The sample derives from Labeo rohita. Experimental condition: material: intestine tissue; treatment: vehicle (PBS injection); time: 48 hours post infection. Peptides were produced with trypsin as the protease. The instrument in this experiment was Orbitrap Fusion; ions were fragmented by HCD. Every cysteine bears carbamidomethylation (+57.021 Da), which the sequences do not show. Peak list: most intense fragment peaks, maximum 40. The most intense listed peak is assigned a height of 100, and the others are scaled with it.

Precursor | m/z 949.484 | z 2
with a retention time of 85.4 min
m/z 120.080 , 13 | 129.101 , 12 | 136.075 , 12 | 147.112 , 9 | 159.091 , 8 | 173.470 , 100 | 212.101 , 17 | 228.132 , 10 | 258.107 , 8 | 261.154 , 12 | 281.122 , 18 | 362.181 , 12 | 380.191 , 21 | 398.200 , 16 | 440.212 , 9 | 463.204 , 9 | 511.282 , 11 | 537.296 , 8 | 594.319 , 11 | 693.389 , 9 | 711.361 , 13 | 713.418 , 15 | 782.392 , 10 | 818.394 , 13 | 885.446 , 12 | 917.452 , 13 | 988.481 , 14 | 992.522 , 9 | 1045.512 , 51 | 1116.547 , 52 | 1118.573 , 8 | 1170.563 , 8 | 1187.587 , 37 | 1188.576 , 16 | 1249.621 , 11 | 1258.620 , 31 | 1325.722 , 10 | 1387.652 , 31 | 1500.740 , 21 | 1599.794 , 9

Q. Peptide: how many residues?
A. Length: 19 residues.

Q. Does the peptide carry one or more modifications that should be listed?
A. No modification to report.

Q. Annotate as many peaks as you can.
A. 463.204 = y4, 818.394 = y7 +QNL, 917.452 = y8 +V, 988.481 = y9 +A, 1045.512 = y10 +G, 1116.547 = y11 +A, 1187.587 = y12 +A, 1258.620 = y13 +A, 1387.652 = y14 +E, 1500.740 = y15 +L, 212.101 = b2 +NP, 398.200 = b4 +SV, 511.282 = b5 +L, 711.361 = b7 +EA, 782.392 = b8 +A, 1170.563 = y12-17, 281.122 = b3-18, 380.191 = b4-18, 228.132 = int(VQ)

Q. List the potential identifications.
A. NPSVLEAAAGAVQNLCAGR (0.99)

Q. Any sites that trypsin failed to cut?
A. None were missed.

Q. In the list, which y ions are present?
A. y4, y7, y8, y9, y10, y11, y12, y13, y14 and y15.

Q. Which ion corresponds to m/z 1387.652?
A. At m/z 1387.652: y14, corresponding to the last 14 residues (EAAAGAVQNLCAGR), charge 1+.

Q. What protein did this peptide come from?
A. Catenin delta-1-like isoform X1 (ROHU_025344, A0A498MKM0), residues 655 to 673 (other genes whose proteins hold it: 1).